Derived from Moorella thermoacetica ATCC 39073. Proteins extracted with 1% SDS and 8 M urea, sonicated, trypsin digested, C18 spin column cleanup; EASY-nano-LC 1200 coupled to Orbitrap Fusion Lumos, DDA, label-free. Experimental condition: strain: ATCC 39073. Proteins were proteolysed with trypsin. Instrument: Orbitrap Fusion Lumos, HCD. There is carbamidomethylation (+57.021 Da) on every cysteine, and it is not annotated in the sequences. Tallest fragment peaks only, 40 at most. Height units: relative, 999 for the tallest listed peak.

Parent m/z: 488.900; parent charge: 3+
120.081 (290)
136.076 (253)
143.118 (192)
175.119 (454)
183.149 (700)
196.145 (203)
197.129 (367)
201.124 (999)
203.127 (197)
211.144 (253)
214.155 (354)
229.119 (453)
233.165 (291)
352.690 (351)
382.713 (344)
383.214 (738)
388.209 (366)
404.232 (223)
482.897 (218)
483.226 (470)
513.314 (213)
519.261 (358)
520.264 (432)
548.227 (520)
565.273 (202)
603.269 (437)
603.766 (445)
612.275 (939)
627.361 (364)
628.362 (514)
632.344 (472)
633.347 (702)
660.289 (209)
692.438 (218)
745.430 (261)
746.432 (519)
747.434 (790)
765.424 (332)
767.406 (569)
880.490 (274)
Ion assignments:
612.275,y9++
404.232,y3-H2O
632.344,y5-NH3
603.269,y9-H2O++
603.766,y9-NH3++
214.155,a2
482.897,precursor-H2O+++
483.226,precursor-NH3+++
120.081,imm. F
136.076,imm. Y
Candidate: QIPFYEQVQFK with a calcium ion in place of two protons (+37.947 Da); the site is not settled
P(correct): 25%